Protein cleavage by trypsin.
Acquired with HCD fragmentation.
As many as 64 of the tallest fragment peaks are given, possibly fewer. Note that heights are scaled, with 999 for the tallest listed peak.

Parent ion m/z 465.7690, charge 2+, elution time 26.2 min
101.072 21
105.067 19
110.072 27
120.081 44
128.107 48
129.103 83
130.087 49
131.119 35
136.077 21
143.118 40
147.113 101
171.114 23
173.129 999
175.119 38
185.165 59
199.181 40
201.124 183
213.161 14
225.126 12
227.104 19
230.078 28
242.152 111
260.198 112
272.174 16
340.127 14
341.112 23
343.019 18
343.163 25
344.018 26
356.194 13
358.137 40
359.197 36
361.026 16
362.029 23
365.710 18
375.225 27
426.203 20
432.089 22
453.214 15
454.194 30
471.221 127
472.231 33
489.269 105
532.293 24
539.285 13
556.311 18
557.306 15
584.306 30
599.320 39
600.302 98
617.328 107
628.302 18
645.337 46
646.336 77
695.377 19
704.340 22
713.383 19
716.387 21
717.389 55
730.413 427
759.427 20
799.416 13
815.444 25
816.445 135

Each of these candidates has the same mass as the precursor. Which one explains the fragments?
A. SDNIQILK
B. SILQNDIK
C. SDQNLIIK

B; SILQNDIK.

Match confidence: high
Fragment annotation:
m/z 101.072: immonium Q
m/z 129.103: y1-H2O
m/z 130.087: y1-NH3
m/z 147.113: y1
m/z 173.129: a2
m/z 201.124: b2
m/z 230.078: internal ND
m/z 242.152: internal LQ
m/z 260.198: y2
m/z 343.163: internal NDI
m/z 356.194: internal LQN
m/z 358.137: internal QND
m/z 365.710: y6++
m/z 375.225: y3
m/z 471.221: internal LQND
m/z 489.269: y4
m/z 539.285: b5-NH3
m/z 556.311: b5
m/z 599.320: y5-H2O
m/z 600.302: y5-NH3
m/z 617.328: y5
m/z 713.383: y6-NH3
m/z 730.413: y6